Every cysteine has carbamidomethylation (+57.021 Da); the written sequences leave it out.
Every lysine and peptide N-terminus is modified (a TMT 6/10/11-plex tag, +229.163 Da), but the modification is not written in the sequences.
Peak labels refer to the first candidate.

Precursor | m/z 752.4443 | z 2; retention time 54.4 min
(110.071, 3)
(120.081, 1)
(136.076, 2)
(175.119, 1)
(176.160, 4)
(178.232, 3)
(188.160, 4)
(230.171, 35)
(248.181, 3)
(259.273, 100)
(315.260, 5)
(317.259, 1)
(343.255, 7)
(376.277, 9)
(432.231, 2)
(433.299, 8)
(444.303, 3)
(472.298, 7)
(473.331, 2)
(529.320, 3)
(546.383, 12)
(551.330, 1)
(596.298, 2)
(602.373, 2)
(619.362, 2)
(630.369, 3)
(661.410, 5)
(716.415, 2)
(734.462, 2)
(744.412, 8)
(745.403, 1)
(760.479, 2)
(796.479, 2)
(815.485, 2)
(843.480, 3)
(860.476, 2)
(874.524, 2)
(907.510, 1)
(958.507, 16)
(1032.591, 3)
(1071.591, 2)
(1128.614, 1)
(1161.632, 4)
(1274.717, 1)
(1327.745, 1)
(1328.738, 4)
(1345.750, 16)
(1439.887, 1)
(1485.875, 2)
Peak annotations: 376.277 is y1+ +K; 433.299 is y2+ +G; 546.383 is y3+ +L; 661.410 is y4+ +D; 760.479 is y5+ +V; 874.524 is y6+ +N; 1032.591 is y8+ +GT; 1161.632 is y9+ +E; 343.255 is b1+ +L; 472.298 is b2+ +E; 529.320 is b3+ +G; 630.369 is b4+ +T; 744.412 is b5+ +N; 843.480 is b6+ +V; 958.507 is b7+ +D; 1071.591 is b8+ +L; 1128.614 is b9+ +G; 315.260 is a1+; 444.303 is a2+; 602.373 is a4+; 716.415 is a5+; 815.485 is a6+; 230.171 is intact tag
Best hit: LEGTNVDLGK
Posterior probability: 0.99
PTMs: only the fixed ones; Matched intensity: 46%; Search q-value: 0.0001; Protein's organism: Bacillus subtilis

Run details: The sample analysed here came from Bacillus subtilis PY79. Spores lysed in 8 M urea, reduced with TCEP, alkylated with chloroacetamide, digested with LysC and trypsin, C18 desalted, TMT10plex labelled, high-pH reversed-phase fractionated into 8 fractions; nano-UPLC C18 with Orbitrap Fusion Lumos HCD data-dependent acquisition. Recorded for this sample: strain: PY79; material: mature spores; extract: high pH reversed-phase peptide fraction; fraction: 3. The sample was digested using trypsin.